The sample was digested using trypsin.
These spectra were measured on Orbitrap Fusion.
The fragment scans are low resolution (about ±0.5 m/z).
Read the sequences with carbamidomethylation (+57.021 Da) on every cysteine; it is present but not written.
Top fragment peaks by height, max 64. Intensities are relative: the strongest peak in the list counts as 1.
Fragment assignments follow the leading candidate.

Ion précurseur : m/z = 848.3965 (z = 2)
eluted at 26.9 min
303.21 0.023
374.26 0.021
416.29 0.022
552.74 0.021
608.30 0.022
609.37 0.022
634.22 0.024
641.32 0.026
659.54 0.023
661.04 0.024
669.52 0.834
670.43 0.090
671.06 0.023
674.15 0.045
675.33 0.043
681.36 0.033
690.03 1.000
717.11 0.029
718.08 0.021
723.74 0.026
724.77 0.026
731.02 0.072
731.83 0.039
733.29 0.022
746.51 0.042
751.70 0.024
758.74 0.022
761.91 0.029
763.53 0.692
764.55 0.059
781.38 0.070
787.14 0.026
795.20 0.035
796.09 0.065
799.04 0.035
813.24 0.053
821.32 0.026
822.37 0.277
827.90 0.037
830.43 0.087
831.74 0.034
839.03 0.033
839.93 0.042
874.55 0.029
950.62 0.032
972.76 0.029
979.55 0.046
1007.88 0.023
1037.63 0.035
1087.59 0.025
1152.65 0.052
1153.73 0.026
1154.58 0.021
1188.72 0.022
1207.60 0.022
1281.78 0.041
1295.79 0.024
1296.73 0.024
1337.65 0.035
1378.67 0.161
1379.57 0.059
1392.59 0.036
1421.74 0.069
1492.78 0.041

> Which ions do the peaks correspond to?
374.26 -> y4, 746.51 -> y7 +QED, 874.55 -> y8 +Q, 1037.63 -> y9 +Y, 1152.65 -> y10 +D, 1281.78 -> y11 +E, 1378.67 -> y12 +P, 690.03 -> y12 2+, 763.53 -> y13 2+ +F, 799.04 -> y14 2+ +A, 659.54 -> b6, 822.37 -> b7 +Y, 950.62 -> b8 +Q, 1207.60 -> b10 +QE, 1421.74 -> b12 +DV, 1492.78 -> b13 +A, 1153.73 -> y10 13C, 1379.57 -> y12 13C

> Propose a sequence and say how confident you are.
VAFPEDYQQEDVAGK
Chance of being right: 0.99

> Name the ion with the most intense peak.
m/z 690.03 represents y12 2+, namely the last 12 residues (PEDYQQEDVAGK), charge 2+.